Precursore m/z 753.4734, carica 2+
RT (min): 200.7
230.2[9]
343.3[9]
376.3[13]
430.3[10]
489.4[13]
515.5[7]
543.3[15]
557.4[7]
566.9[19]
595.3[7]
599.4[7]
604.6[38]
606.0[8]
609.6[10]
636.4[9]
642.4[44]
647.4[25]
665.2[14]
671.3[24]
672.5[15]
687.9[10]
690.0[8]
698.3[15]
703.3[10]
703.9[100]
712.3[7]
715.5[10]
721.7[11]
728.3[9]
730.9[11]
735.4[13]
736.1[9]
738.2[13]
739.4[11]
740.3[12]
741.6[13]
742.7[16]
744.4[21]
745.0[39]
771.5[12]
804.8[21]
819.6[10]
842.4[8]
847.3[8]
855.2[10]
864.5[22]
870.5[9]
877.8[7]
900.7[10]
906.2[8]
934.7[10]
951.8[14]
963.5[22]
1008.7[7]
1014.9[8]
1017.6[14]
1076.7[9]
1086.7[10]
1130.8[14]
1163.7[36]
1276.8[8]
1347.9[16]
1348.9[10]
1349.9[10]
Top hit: (tmt)-ISLVNNFLK(tmt) [very strong]
Molecular formula: C65[13C]8H122N14[15N]2O17 | Calculated monoisotopic mass: 1504.9383 Da | Precursor error: -4.0 ppm | Matched intensity: 28% | Backbone bonds with an ion: 7 of 8 | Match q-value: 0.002 | Protein: ATP-binding cassette sub-family D member 3 (Abcd3, P16970) | Organism: Rattus norvegicus | Cleavage: one end was not made by the enzyme | Order taken from the database: none
Fragment assignments: y1 +K(tmt) (376.3) | y2 +L (489.4) | y3 +F (636.4) | y5 +NN (864.5) | y6 +V (963.5) | y7 +L (1076.7) | y8 +S (1163.7) | b1 +(tmt)-I (343.3) | b2 +S (430.3) | b3 +L (543.3) | b4 +V (642.4) | b6 +NN (870.5) | b7 +F (1017.6) | b8 +L (1130.8) | a3 (515.5) | precursor-H2O^2+ (744.4)

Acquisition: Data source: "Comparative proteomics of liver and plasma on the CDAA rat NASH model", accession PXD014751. Taxon: Rattus norvegicus. Recorded for this sample: strain: Han Wistar (RjHan:WI); time: 12 weeks on diet; diet: CDAA and CSAA animals mixed in one TMT plex. Peptides were produced with trypsin as the protease. The instrument in this experiment was Orbitrap Fusion Lumos; ions were fragmented by CID. Fragments were measured at unit resolution, so match them within 0.5 m/z.